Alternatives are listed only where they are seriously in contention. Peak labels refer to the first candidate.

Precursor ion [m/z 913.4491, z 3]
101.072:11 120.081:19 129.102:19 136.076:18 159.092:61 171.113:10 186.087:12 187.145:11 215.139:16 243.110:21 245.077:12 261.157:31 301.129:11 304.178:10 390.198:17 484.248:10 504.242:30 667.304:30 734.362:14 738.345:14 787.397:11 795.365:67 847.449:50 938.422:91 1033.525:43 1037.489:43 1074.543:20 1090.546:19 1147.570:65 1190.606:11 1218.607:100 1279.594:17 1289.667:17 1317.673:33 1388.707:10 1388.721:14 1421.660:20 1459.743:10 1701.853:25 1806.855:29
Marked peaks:
261.157 → y3 +GGK
390.198 → y4 +E
504.242 → y5 +N
667.304 → y6 +Y
738.345 → y7 +A
795.365 → y8 +G
938.422 → y9 +E[Methyl]
1037.489 → y10 +V
1279.594 → y12 +NQ
1421.660 → y14 +AA
304.178 → b2 +RF
734.362 → b6
847.449 → b7 +L
1033.525 → b8 +W
1090.546 → b9 +G
1147.570 → b10 +G
1218.607 → b11 +A
1317.673 → b12 +V
1388.707 → b13 +A
1459.743 → b14 +A
787.397 → b15^2+ +N
1701.853 → b16 +Q
129.102 → y1-H2O
1190.606 → a11
171.113 → internal AV
186.087 → internal AN
243.110 → internal NQ
301.129 → internal WGG
101.072 → imm Q
120.081 → imm F
136.076 → imm Y
159.092 → imm W
Sequences that fit:
* RFPEGFLWGGAVAANQVE[Methyl]GAYNEGGK (prob. 0.90)
Calculated monoisotopic mass: 2737.3249 Da | Precursor mass error: +0.2 ppm | Backbone bonds with an ion: 19 of 25 | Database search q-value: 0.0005 | From protein: Aryl-phospho-beta-D-glucosidase BglH (bglH, P40740) | Species: Bacillus subtilis | Observed mass: 2737.325 Da | Order not fixed by the main ion series: R1-F2, P3-F6, G24-K26

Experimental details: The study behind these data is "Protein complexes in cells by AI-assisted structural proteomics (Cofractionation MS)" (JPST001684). Species: Bacillus subtilis subsp. subtilis str. 168. The sample: strain: 168. Enzyme used for proteolysis: trypsin. Instrument = Q Exactive.